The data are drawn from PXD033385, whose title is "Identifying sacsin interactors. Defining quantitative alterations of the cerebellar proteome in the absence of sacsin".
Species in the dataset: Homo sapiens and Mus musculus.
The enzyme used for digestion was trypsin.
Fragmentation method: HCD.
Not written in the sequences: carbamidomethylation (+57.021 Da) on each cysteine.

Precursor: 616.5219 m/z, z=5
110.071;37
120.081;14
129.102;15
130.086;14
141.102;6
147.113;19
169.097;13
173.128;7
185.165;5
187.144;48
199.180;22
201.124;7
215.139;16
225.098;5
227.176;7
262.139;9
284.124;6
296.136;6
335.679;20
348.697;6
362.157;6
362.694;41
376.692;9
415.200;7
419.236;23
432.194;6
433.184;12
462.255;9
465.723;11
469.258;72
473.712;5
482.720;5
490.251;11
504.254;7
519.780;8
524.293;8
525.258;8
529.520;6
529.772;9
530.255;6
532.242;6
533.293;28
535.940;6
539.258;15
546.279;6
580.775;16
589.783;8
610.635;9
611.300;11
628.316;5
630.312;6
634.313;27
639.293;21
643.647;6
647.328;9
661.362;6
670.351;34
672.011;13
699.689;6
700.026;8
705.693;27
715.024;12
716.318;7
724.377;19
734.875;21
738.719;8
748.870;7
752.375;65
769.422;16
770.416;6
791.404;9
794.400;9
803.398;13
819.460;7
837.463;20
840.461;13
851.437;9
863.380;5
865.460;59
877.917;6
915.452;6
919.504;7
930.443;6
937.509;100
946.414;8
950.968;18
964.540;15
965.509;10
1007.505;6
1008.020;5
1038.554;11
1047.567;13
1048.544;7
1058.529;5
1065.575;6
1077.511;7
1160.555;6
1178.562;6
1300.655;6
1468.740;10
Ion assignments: imm(H) = 110.071, imm(F) = 120.081, y1-18 = 129.102, y1-17 = 130.086, PA-28 internal = 141.102, y1 = 147.113, PA internal = 169.097, VT-28 internal = 173.128, TL-28 internal = 187.144, a2 = 199.180, VT internal = 201.124, TL internal = 215.139, SH internal = 225.098, b2 = 227.176, y2 = 262.139, PAD internal = 284.124, ASH internal = 296.136, y6^2+ = 335.679, SHH internal = 362.157, b6^2+ = 376.692, y4 = 462.255, y9^2+ = 469.258, y14^3+ = 490.251, y10^2+ = 519.780, PADFT internal = 532.242, y5 = 533.293, y15^3+ = 535.940, y17^3+ = 610.635, a5 = 611.300, y18^3+ = 634.313, b5 = 639.293, y6 = 670.351, y19^3+ = 672.011, y20^3+ = 705.693, a6 = 724.377, y14^2+ = 734.875, y21^3+ = 738.719, b6 = 752.375, y7 = 769.422, y15-18^2+ = 794.400, y15^2+ = 803.398, a7 = 837.463, y8 = 840.461, b7 = 865.460, y17^2+ = 915.452, y9-18 = 919.504, y9 = 937.509, y18^2+ = 950.968, y19^2+ = 1007.505, y10 = 1038.554, b9-18 = 1047.567, b9 = 1065.575, y12 = 1300.655, y14 = 1468.740
Putative peptide: LLS[+27.9949]HCLLVTLASHHPADFTPAVHASLDK, 0.75; or [+27.9949]-LLSHCLLVTLASHHPADFTPAVHASLDK, 0.05
Observed mass: 3077.573 Da